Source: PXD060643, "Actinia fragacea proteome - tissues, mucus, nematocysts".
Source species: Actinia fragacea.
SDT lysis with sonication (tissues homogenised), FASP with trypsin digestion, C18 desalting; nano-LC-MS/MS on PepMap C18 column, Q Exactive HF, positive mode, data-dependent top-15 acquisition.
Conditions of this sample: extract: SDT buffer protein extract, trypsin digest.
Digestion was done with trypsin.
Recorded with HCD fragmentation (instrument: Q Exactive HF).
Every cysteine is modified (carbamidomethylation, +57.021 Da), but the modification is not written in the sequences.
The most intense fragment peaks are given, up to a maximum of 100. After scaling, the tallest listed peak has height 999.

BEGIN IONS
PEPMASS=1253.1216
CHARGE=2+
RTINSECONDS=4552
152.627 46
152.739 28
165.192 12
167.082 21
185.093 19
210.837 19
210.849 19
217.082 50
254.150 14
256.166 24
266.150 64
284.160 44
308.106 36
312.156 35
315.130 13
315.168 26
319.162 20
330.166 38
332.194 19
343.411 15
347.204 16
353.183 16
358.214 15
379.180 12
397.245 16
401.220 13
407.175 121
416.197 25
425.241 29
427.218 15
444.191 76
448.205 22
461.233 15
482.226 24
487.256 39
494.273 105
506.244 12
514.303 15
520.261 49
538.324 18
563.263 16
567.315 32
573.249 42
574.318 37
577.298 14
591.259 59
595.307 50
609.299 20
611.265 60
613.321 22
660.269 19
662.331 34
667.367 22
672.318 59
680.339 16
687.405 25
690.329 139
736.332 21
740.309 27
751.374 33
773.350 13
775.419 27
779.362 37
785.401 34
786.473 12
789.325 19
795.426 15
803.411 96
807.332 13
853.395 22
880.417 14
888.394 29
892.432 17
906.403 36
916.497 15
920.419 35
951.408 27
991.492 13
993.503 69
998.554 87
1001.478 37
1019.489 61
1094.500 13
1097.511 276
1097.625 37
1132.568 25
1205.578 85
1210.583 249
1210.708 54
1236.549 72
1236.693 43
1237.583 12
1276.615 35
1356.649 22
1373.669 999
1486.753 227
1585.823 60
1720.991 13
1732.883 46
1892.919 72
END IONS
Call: SEIPSVCFVIPAPDLEAADFATR 99%
PTMs: only the fixed ones; Formula: C112H173N27O36S; Share of listed intensity explained: 58%; From protein: Nesprin-1-like (LOC116308019, A0A6P8J3K3); Protein positions: 948-970
Interpreted peaks: {"167.08": "internal-PS-H2O", "185.09": "internal-PS", "217.08": "b(2)", "266.15": "internal-PAP", "284.16": "internal-PSV", "308.11": "internal-CF", "312.16": "b(3)-H2O", "330.17": "b(3)", "347.20": "y(3)", "397.25": "internal-IPSV", "407.18": "internal-VCF", "427.22": "b(4)", "444.19": "internal-PSVC", "494.27": "y(4)", "506.24": "internal-VCFV", "520.26": "internal-CFVI", "591.26": "internal-PSVCF", "595.31": "b(6)-H2O", "609.30": "y(5)", "613.32": "b(6)", "662.33": "y(6)-H2O", "680.34": "y(6)", "690.33": "internal-PSVCFV", "751.37": "y(7)", "773.35": "b(7)", "880.42": "y(8)", "920.42": "b(8)", "991.49": "a(9)", "993.50": "y(9)", "1001.48": "b(9)-H2O", "1019.49": "b(9)", "1132.57": "b(10)", "1205.58": "y(11)", "1276.62": "y(12)", "1356.65": "y(13)-NH3", "1373.67": "y(13)", "1486.75": "y(14)", "1585.82": "y(15)", "1732.88": "y(16)", "1892.92": "y(17)"}